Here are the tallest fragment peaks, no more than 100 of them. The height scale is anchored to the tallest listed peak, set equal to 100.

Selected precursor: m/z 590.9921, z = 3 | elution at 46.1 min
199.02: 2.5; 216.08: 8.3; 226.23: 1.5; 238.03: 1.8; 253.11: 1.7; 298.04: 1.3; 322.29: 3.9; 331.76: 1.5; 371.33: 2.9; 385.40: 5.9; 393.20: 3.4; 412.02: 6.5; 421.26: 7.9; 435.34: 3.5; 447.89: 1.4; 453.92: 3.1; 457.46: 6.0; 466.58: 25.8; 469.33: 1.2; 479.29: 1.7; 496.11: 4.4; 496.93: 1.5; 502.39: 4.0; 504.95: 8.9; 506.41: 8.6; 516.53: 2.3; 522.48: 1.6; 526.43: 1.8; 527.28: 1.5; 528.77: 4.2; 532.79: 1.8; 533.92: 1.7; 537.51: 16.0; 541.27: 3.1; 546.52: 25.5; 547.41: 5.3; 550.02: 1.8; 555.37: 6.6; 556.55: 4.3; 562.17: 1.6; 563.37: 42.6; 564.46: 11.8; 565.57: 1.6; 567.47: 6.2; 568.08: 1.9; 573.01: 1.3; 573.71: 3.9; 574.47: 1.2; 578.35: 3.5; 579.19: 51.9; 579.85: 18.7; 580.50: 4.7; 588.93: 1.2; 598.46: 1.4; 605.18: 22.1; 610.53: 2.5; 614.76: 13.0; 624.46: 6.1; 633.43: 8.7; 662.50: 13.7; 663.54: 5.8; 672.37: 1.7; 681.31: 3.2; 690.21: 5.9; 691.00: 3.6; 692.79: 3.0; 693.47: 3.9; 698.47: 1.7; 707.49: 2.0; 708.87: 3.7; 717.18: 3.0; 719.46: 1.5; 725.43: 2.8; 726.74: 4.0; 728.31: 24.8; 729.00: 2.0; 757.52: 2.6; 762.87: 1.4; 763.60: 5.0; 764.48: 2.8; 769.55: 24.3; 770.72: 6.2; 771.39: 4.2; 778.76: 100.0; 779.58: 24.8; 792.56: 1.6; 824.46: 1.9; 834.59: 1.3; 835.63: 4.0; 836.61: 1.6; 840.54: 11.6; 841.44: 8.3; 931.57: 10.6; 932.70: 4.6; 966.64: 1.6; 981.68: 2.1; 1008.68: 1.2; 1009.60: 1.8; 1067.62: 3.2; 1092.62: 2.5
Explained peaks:
ion	m/z
y2+ +FR	322.29
y4+ +LA	506.41
y5+ +G	563.37
y6+ +V	662.50
y7+ +T	763.60
y9+ +PA	931.57
y9++	466.58
y12++ +PQA	614.76
y14++ +AR	728.31
y15++ +T	778.76
b2+ +SQ	216.08
b8+	840.54
b10++ +PA	504.95
b11++ +T	555.37
b12++ +V	605.18
b13++ +G	633.43
b4-NH3+	371.33
b11-NH3+	1092.62
b11-H2O++	546.52
b7+ or y15-H2O++	769.55
y5+ isotope	564.46
y6+ isotope	663.54
y7+ isotope	764.48
y9+ isotope	932.70
Putative peptide: SQTARPQAPATVGLAFR (confidence 99%)
Modifications: none; Theoretical neutral mass: 1769.9537 Da; Precursor mass error: +0.5 ppm; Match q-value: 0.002; Source protein: Elongin-B (Elob, P62869); Protein positions: 64-80; Species: Mus musculus; Specificity: one end was not made by the enzyme; Order not fixed by the main ion series: S1-Q2, A4-R5, P6-A8, P9-A10, L14-A15, F16-R17

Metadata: Biological source: Mus musculus. Conditions of this sample: strain: embryonic stem cells; material: nuclear extract; genotype: wild type; treatment: anti-Elongin A antibody pull-down; extract: co-immunoprecipitation, in-gel trypsin digest. The peptides result from digestion with trypsin. MS instrument: LTQ Orbitrap Velos | fragmentation: CID. Fragment tolerance: 0.5 m/z.